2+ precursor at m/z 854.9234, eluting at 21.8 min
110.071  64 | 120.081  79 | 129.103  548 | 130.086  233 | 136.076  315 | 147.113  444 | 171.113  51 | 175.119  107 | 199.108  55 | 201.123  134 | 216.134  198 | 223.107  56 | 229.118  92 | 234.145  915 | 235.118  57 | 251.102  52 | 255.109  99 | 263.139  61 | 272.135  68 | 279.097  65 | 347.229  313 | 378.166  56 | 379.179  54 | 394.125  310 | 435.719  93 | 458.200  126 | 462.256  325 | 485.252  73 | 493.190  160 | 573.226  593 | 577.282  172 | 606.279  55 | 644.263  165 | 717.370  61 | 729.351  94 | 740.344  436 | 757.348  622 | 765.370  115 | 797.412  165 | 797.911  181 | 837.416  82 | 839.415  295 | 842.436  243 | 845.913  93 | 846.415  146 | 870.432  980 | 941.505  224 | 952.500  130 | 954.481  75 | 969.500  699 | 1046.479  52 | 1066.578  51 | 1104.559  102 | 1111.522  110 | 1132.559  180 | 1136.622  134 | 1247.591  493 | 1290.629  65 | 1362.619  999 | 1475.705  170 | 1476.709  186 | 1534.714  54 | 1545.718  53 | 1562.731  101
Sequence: DRGEDALIVYDDLSK - 0.99
Mods: none; Molecular formula: C73H117N19O28; Precursor error: +0.4 ppm; Matched intensity: 90%; Bonds covered: 13 of 14; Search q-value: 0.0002; From protein: ATP synthase subunit alpha (atpA, Q9KNH3); Organism: Vibrio cholerae
Annotation:
* 147.113 = y1
* 234.145 = y2
* 347.229 = y3
* 462.256 = y4
* 577.282 = y5
* 740.344 = y6
* 839.415 = y7
* 952.500 = y8
* 1136.622 = y10
* 797.412 = y14 2+
* 272.135 = b2
* 458.200 = b4
* 573.226 = b5
* 644.263 = b6
* 757.348 = b7
* 379.179 = b7 2+
* 870.432 = b8
* 435.719 = b8 2+
* 969.500 = b9
* 485.252 = b9 2+
* 1132.559 = b10
* 1247.591 = b11
* 1362.619 = b12
* 1475.705 = b13
* 1562.731 = b14
* 129.103 = y1-H2O
* 130.086 = y1-NH3
* 216.134 = y2-H2O
* 255.109 = b2-NH3
* 729.351 = b13-H2O 2+
* 1545.718 = b14-NH3
* 842.436 = a8
* 941.505 = a9
* 845.913 = precursor-H2O 2+
* 846.415 = precursor-NH3 2+
* 201.123 = internal LS
* 229.118 = internal DL
* 251.102 = internal YD-CO
* 263.139 = internal VY
* 279.097 = internal YD
* 378.166 = internal VYD
* 394.125 = internal YDD
* 493.190 = internal VYDD
* 136.076 = Y immonium
* 797.911 = y14 2+ isotope
* 1476.709 = b13 isotope

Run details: Species sampled: Vibrio cholerae O1 biovar El Tor str. N16961. Membrane fractions of Vibrio cholerae wild type, a glpG deletion mutant and an rssP insertion mutant were compared by label-free proteomics. The aim was to find proteins that need the rhomboid proteases GlpG or RssP for membrane localization. Sample conditions: strain: N16961; material: membrane fraction; fraction: gel band 10. Enzyme used for proteolysis: trypsin. Tandem mass spectra were obtained on Orbitrap Fusion Lumos.